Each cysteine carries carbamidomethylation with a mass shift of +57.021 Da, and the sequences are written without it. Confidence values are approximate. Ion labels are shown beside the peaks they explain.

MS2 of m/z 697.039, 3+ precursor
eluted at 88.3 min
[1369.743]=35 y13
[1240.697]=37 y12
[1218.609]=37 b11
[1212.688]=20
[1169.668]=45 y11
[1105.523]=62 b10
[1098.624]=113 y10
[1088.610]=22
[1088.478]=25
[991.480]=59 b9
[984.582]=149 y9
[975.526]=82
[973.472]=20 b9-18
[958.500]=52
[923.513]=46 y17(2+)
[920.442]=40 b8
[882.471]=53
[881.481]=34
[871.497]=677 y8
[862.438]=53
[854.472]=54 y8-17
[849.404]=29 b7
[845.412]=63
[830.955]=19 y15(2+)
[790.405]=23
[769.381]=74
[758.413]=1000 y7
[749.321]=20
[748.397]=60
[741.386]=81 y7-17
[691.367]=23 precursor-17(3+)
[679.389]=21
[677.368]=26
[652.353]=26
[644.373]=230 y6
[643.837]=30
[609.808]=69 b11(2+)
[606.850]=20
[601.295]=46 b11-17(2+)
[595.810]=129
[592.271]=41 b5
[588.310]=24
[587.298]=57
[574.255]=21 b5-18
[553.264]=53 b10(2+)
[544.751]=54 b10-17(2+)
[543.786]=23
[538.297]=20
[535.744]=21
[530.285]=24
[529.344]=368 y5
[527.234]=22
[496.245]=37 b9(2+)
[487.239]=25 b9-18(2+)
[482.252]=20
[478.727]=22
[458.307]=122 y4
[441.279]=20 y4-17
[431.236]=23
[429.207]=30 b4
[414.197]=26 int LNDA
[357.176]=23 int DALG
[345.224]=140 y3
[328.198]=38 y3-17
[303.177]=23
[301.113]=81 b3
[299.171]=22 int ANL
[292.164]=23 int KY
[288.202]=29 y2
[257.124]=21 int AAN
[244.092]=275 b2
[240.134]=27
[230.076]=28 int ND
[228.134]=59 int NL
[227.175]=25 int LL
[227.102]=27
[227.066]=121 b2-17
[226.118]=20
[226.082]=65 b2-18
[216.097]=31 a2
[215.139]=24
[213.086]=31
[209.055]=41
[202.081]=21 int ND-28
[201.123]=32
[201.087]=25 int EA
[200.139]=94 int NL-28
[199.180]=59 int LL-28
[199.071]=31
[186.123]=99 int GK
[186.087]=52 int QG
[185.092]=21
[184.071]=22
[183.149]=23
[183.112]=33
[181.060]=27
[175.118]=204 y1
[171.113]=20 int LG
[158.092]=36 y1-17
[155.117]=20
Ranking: {"DQGKYKEAANLLNDALGIR": 0.99}
Elemental formula: C90H149N27O30
Calculated mass: 2088.0964 Da
Bonds covered: 17 of 18
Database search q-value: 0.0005
Stretches of unproven order: D1-Q2

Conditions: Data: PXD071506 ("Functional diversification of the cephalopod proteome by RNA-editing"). The study's record names Homo sapiens and Doryteuthis pealeii. The protein sample was treated with trypsin for digestion. These are HCD spectra acquired on Orbitrap Exploris 480.